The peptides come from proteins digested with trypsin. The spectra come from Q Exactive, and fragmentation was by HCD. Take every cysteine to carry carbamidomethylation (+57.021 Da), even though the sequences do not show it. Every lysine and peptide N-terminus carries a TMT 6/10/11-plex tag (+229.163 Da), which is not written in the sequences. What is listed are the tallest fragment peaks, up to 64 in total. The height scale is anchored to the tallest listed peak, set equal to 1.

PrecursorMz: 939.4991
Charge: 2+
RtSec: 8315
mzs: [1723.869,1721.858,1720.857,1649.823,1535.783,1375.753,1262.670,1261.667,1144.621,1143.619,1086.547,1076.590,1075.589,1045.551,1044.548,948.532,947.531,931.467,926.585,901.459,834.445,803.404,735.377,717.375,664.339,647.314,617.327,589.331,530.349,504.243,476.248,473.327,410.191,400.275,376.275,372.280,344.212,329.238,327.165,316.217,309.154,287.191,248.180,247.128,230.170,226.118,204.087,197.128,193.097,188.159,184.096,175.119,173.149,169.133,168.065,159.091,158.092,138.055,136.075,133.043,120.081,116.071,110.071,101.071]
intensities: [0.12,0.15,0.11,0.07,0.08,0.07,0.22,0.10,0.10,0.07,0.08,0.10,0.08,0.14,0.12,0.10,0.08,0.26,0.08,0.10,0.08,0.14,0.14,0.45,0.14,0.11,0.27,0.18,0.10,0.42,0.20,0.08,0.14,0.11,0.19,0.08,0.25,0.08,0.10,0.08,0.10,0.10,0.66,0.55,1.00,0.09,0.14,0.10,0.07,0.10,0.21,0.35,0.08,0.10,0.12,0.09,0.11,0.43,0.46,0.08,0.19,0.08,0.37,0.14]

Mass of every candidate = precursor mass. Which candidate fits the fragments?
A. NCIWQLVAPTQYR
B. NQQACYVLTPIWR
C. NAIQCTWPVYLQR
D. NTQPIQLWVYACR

A
How many b and y ions match? 14 for A, 2 for B, 2 for C and 3 for D.

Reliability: 99%
Labelled peaks: Imm-Q (101.071), Imm-C(cam) (133.043), Imm-Y (136.075), y1-NH3+ (158.092), Imm-W (159.091), y1+ (175.119), tag ion (230.170), internal PTQ-H2O (309.154), a1+ (316.217), internal PTQ (327.165), b1+ (344.212), a2+ (476.248), b2+ (504.243), a3+ (589.331), b3+ (617.327), y5-NH3+ (647.314), y5+ (664.339), y6+ (735.377), b4+ (803.404), y7+ (834.445), b5+ (931.467), y8+ (947.531), b6+ (1044.548), b6+ 13C (1045.551), y9+ (1075.589), y9+ 13C (1076.590), b7+ (1143.619), y10+ (1261.667)